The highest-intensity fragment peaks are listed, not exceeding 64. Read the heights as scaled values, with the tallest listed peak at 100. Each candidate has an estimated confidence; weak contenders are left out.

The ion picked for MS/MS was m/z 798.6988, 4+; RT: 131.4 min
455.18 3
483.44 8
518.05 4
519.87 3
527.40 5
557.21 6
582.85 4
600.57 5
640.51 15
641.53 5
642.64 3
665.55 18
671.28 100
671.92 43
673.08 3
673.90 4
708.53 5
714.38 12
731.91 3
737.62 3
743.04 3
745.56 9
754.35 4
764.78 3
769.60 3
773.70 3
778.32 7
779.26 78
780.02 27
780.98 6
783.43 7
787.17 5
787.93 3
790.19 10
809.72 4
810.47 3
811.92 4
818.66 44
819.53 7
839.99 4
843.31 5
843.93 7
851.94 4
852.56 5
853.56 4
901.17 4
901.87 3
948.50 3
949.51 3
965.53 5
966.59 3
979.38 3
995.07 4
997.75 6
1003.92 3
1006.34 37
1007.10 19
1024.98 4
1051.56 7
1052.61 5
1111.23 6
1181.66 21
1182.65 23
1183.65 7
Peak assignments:
779.26  y12++
1006.34  y16++
671.28  y16+++
714.38  y17+++ +E
527.40  b3 +(tmt)-AIL
640.51  b4 +L
737.62  b5 +P
852.56  b6 +D
965.53  b7 +L
1181.66  b9 +SE
818.66  b13++
1182.65  y9-NH3
641.53  b4 isotope
966.59  b7 isotope
1183.65  y9-NH3 isotope
Ranked matches: {"(tmt)-AILLPDLSEPNNEPLFSPASEVPRK(tmt)": 0.99}
PTMs: a TMT 6/10/11-plex tag on the N-terminus and a TMT 6/10/11-plex tag on K25
Formula: C139[13C]8H237N33[15N]2O43
Precursor error: +0.5 ppm
Bond coverage: 8 of 24
Protein: Protein ELYS (AHCTF1, Q8WYP5)
Position in protein: 2104-2128
Organism: Homo sapiens
Observed mass: 3190.766 Da
Order not fixed by the main ion series: A1-L3, P10-E13, P14-K25

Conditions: Sampled organism(s): Homo sapiens. Sample details: fraction: 17. Digestion protease: trypsin. Tandem mass spectra were obtained on Orbitrap Fusion Lumos by means of CID fragmentation. Expect fragment mass errors of up to 0.5 m/z.